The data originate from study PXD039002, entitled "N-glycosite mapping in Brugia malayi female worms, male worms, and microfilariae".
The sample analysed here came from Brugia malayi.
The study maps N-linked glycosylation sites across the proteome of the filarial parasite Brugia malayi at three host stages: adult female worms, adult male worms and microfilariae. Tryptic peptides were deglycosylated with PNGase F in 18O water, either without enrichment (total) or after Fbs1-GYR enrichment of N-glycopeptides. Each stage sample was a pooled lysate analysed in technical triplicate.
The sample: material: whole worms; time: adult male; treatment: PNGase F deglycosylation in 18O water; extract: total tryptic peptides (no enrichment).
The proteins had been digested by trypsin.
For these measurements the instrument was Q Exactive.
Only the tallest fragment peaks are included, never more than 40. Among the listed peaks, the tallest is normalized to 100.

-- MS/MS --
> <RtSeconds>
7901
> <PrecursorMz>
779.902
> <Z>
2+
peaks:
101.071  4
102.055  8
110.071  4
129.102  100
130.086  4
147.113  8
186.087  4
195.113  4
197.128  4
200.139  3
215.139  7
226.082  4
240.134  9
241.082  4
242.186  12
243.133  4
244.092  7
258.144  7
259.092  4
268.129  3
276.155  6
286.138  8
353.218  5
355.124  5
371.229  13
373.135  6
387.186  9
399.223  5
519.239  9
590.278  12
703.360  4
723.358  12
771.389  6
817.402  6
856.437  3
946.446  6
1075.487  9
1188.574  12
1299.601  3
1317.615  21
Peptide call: IKELEENIANEEK [99%]
Modifications: none
Formula: C66H111N17O26
Monoisotopic mass: 1557.7886 Da
Explained intensity: 88%
Backbone bonds with an ion: 11 of 12
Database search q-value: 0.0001
Neutral mass: 1557.789 Da
Stretches of unproven order: N10-E11
Peak labels: y1-H2O (129.102) | y11 (1317.615) | b3 (371.229) | y12++ (723.358) | y5 (590.278) | y10 (1188.574) | b2 (242.186) | y3-H2O (387.186) | y9 (1075.487) | y4 (519.239) | immonium E (102.055) | y1 (147.113) | int(EN) (244.092) | y2-H2O (258.144) | int(EL-CO) (215.139) | y2 (276.155) | y7 (817.402) | int(EEN) (373.135) | prec-NH3++ (771.389) | y8 (946.446) | b3-H2O (353.218) | int(EEN-H2O) (355.124) | int(EL) (243.133) | y1-NH3 (130.086) | int(AN) (186.087) | int(EE-H2O) (241.082) | y6 (703.360) | int(EE) (259.092) | int(EN-H2O) (226.082) | y11-H2O (1299.601) | b7 (856.437)